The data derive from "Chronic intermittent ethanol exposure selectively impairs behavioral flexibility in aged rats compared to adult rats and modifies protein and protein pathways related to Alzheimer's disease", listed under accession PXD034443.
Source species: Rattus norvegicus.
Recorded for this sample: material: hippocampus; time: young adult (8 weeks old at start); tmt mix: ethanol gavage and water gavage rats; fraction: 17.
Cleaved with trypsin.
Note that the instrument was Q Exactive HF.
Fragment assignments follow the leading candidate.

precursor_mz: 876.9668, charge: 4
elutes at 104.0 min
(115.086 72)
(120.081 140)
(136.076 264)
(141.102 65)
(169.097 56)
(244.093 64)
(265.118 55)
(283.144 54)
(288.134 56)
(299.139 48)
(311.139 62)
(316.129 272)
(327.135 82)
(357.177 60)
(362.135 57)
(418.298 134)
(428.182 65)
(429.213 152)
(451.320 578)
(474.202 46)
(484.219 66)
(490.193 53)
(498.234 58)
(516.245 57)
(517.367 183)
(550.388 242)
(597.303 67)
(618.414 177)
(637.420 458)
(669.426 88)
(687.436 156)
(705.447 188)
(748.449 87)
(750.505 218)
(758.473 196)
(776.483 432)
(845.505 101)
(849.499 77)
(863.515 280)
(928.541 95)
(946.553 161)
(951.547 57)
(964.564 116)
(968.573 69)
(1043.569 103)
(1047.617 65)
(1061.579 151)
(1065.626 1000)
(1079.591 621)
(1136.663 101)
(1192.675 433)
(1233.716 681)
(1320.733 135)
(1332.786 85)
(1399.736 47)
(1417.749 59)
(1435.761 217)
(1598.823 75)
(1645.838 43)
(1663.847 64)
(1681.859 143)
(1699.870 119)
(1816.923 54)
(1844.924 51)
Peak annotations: y(1) +K[TMTpro] at 451.320, y(2) +V at 550.388, y(3) +S at 637.420, y(4) +L at 750.505, y(5) +W[Dioxidation] at 968.573, y(6) +P at 1065.626, y(7) +A at 1136.663, y(8) +P at 1233.716, y(9) +V at 1332.786, b(1) +[TMTpro]-I at 418.298, b(2) +V at 517.367, b(3) +T at 618.414, b(4) +S at 705.447, b(5) +A at 776.483, b(6) +S at 863.515, b(7) +T at 964.564, b(8) +D at 1079.591, b(9) +L at 1192.675, b(10) +Q at 1320.733, b(11) +D at 1435.761, b(12) +Y at 1598.823, b(13) +T at 1699.870, y(5)-NH3 at 951.547, y(6)-H2O at 1047.617, b(4)-H2O at 687.436, b(5)-H2O at 758.473, b(6)-H2O at 845.505, b(7)-H2O at 946.553, b(8)-H2O at 1061.579, b(11)-H2O at 1417.749, b(13)-H2O at 1681.859, b(14)-H2O at 1844.924, PA-CO internal at 141.102, PA internal at 169.097, QD internal at 244.093, YT internal at 265.118, YF-CO internal at 283.144, PW[Dioxidation]-CO internal at 288.134, YY-CO internal at 299.139, YF internal at 311.139, PW[Dioxidation] internal at 316.129, YY internal at 327.135, DLQ internal at 357.177, YTY internal at 428.182, PW[Dioxidation]L internal at 429.213, YYF internal at 474.202, PAPW[Dioxidation] internal at 484.219, PW[Dioxidation]LS internal at 516.245, PAPW[Dioxidation]L internal at 597.303, immonium F at 120.081, immonium Y at 136.076
Suggested sequence: [TMTpro]-IVTSASTDLQDYTYYFVPAPW[Dioxidation]LSVK[TMTpro]
ID confidence: high, 90%
Mods: a TMTpro tag on the N-terminus, dioxidation on W21 and a TMTpro tag on K25 | Calculated monoisotopic mass: 3503.8361 Da | Explained intensity: 91% | From protein: AP-2 complex subunit alpha-2 (Ap2a2, P18484) | Taxon: Rattus norvegicus | Precursor neutral mass: 3503.838 Da | Order not shown by the fragments: Y14-F16